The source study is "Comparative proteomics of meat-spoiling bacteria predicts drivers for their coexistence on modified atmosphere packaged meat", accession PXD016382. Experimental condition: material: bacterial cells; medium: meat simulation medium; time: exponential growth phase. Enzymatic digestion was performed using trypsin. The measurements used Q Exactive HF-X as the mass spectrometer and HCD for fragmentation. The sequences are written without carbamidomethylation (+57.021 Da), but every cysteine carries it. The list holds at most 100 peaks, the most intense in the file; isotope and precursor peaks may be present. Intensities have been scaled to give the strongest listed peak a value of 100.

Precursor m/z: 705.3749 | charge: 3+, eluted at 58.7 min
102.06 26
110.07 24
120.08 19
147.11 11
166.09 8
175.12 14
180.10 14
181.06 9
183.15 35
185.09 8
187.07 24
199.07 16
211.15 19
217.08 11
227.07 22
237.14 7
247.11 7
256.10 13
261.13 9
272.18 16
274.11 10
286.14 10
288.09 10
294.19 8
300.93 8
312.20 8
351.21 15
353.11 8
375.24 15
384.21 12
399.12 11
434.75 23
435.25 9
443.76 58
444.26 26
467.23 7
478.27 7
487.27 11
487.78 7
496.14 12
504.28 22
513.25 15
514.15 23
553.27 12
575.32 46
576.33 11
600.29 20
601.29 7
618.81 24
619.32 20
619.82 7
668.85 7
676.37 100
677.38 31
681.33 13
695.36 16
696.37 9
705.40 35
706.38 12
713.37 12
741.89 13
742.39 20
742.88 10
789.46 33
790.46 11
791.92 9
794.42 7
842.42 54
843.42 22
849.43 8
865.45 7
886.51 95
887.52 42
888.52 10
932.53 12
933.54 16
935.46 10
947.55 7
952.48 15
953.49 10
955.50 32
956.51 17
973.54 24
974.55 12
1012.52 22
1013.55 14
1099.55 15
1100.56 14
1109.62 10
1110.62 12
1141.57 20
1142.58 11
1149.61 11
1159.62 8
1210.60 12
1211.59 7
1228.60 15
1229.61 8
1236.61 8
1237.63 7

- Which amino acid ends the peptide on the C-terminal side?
  Arginine, R.

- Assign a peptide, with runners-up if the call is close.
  {"DFIHSIEIGESPLTAESIR": "99%"}

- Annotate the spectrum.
  - 102.06: imm(E)
- 110.07: imm(H)
- 120.08: imm(F)
- 175.12: y1+
- 183.15: internal-PL-CO
- 185.09: internal-SP
- 187.07: internal-GE
- 199.07: internal-ES-H2O
- 211.15: internal-PL
- 217.08: internal-ES
- 256.10: internal-GES-H2O
- 274.11: internal-GES
- 312.20: internal-PLT
- 375.24: y3+
- 434.75: y8-H2O++
- 435.25: y8-H2O++ M+1
- 443.76: y8++
- 444.26: y8++ M+1
- 467.23: internal-HSIE
- 478.27: y9-H2O++
- 487.27: y9++
- 487.78: y9++ M+1
- 504.28: y4+
- 513.25: b4+
- 575.32: y5+
- 576.33: y5+ M+1
- 600.29: b5+
- 601.29: b5+ M+1
- 676.37: y6+
- 677.38: y6+ M+1
- 695.36: b6-H2O+
- 713.37: b6+
- 789.46: y7+
- 790.46: y7+ M+1
- 842.42: b7+
- 843.42: b7+ M+1
- 886.51: y8+
- 887.52: y8+ M+1
- 888.52: y8+ M+2
- 955.50: b8+
- 956.51: b8+ M+1
- 973.54: y9+
- 974.55: y9+ M+1
- 1012.52: b9+
- 1141.57: b10+
- 1142.58: b10+ M+1
- 1159.62: y11+
- 1210.60: b11-H2O+
- 1211.59: b11-H2O+ M+1
- 1228.60: b11+
- 1229.61: b11+ M+1
Looks chimeric with: EDGDDVFVHFSAIQSDGFK (3+, m/z 705.00): y1+ 147.11, y2+ 294.19, y3+ 351.21, y5+ 553.27, y6+ 681.33, y7+ 794.42, y8+ 865.45, y9+ 952.48, y10+ 1099.55, y11+ 1236.61